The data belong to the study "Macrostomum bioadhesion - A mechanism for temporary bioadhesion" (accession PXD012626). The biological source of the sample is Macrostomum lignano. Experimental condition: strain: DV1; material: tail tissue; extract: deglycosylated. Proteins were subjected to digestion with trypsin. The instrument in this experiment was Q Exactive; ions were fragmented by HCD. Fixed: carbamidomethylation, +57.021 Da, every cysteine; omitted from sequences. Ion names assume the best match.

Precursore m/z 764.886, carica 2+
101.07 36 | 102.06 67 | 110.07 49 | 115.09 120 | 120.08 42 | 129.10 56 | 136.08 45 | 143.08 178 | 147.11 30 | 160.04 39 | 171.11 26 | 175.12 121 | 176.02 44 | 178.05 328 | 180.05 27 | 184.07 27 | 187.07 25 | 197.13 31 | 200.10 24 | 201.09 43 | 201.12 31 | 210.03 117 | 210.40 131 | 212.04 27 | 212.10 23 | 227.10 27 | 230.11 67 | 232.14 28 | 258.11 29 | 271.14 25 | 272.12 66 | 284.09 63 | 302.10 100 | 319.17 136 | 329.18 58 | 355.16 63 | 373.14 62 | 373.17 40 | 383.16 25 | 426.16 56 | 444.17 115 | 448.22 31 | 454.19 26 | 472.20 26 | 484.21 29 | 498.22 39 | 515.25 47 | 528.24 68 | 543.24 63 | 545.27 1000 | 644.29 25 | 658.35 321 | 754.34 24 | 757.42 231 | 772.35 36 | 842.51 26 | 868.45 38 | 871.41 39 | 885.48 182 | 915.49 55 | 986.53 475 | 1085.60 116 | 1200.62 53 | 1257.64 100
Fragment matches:
175.12 → y1
232.14 → y2
319.17 → y3
448.22 → y4
545.27 → y5
658.35 → y6
757.42 → y7
885.48 → y8
986.53 → y9
1085.60 → y10
1200.62 → y11
1257.64 → y12
143.08 → b2
272.12 → b3
444.17 → b5
543.24 → b6
644.29 → b7
772.35 → b8
871.41 → b9
528.24 → y5-NH3
868.45 → y8-NH3
426.16 → b5-H2O
754.34 → b8-H2O
115.09 → a2
515.25 → a6
187.07 → internal EG
201.09 → internal AE
201.12 → internal VT
212.10 → internal TQ-H2O
227.10 → internal PE
230.11 → internal TQ
258.11 → internal AEG
284.09 → internal EGD-H2O
302.10 → internal EGD
329.18 → internal VTQ
373.14 → internal AEGD
373.17 → internal GDVT
101.07 → imm(Q)
102.06 → imm(E)
Plausible peptides:
#1 AAEGDVTQVIPESGR (confidence 99%)
Modified residues: none
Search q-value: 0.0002
Observed mass: 1527.757 Da